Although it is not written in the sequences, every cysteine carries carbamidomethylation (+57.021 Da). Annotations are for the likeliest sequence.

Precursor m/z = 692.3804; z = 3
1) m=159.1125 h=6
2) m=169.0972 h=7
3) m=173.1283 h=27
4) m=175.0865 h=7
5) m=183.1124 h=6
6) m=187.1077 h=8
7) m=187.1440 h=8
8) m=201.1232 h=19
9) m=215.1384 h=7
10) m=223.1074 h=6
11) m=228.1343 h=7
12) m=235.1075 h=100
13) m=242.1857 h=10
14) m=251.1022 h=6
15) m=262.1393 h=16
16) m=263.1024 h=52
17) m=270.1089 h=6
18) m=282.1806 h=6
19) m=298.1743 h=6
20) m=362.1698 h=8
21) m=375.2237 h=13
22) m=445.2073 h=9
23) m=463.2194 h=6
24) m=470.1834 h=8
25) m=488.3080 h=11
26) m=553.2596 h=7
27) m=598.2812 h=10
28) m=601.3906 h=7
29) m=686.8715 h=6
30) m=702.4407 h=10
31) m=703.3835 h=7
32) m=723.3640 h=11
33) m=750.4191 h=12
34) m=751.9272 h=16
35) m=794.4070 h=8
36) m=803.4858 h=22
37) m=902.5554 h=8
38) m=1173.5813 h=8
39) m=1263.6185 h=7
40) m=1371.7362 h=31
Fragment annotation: [(262.1393, "y2 +DK"), (375.2237, "y3 +I"), (488.3080, "y4 +L"), (601.3906, "y5 +L"), (702.4407, "y6 +T"), (803.4858, "y7 +T"), (902.5554, "y8 +V"), (1371.7362, "y13"), (750.4191, "y14²⁺ +K"), (263.1024, "b2 +DF"), (362.1698, "b3 +V"), (463.2194, "b4 +T"), (1173.5813, "b11"), (445.2073, "b4-H2O"), (235.1075, "a2"), (173.1283, "internal VT-CO"), (183.1124, "internal VT-H2O"), (187.1440, "internal TI-CO"), (201.1232, "internal VT"), (215.1384, "internal TI"), (242.1857, "internal IK"), (270.1089, "internal PGD")]
Potential peptides: {"DFVTIKPGDAEVTTLLIDK": "99%"}
Molecular formula: C94H155N21O31; Mass error: -0.2 ppm; Explained intensity: 74%; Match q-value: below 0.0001; Protein's organism: Ruegeria pomeroyi; Order taken from the database: D1-F2, P7-E11, D18-K19

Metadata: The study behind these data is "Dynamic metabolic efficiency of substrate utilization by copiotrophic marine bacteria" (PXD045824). Species in the dataset: Alteromonas macleodii and Ruegeria pomeroyi DSS-3. Sample conditions: strain: DSS-3; material: cells; medium: acetate. The digesting enzyme was trypsin. Acquired on Orbitrap Fusion.